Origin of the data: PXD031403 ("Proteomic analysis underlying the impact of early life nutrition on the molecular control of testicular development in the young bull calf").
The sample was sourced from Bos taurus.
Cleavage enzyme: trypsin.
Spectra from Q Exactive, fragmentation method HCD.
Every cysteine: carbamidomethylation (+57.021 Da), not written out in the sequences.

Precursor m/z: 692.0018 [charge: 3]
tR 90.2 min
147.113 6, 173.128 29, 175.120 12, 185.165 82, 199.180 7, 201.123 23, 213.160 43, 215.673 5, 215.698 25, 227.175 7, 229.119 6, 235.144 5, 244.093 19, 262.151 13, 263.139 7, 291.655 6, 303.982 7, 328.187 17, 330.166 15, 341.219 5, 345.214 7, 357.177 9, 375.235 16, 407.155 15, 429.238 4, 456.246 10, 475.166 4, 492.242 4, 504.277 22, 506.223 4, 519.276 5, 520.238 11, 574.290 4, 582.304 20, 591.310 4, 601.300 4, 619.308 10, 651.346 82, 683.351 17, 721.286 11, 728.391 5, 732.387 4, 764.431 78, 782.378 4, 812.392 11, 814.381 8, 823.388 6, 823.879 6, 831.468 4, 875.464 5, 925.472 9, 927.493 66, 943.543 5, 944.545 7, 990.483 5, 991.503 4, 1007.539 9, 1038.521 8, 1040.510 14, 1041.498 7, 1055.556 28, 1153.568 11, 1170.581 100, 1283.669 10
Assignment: TVEVPM(+15.99)M(+15.99)TLDLETPYFR (confident)
Molecular formula: C92H144N20O30S2; Theoretical neutral mass: 2072.9799 Da; Intensity explained: 18%; Neutral mass: 2072.984 Da; Residues the ladder does not order: T1-V2, P5-L9, P14-F16
Marked peaks: 173.128 -> a2 | 175.120 -> y1 | 201.123 -> b2 | 291.655 -> y4++ | 330.166 -> b3 | 429.238 -> b4 | 582.304 -> y4 | 619.308 -> y10-NH3++ | 683.351 -> y5 | 812.392 -> y6 | 814.381 -> y13-H2O++ | 823.388 -> y13++ | 925.472 -> y7 | 1040.510 -> y8
Likely interfering peptide: VLDQYIFELSR/2 at m/z 691.87, with 213.160 -> b2 | 262.151 -> y2 | 328.187 -> b3 | 375.235 -> y3 | 456.246 -> b4 | 504.277 -> y4 | 651.346 -> y5 | 764.431 -> y6 | 927.493 -> y7 | 1055.556 -> y8 | 1170.581 -> y9 | 1283.669 -> y10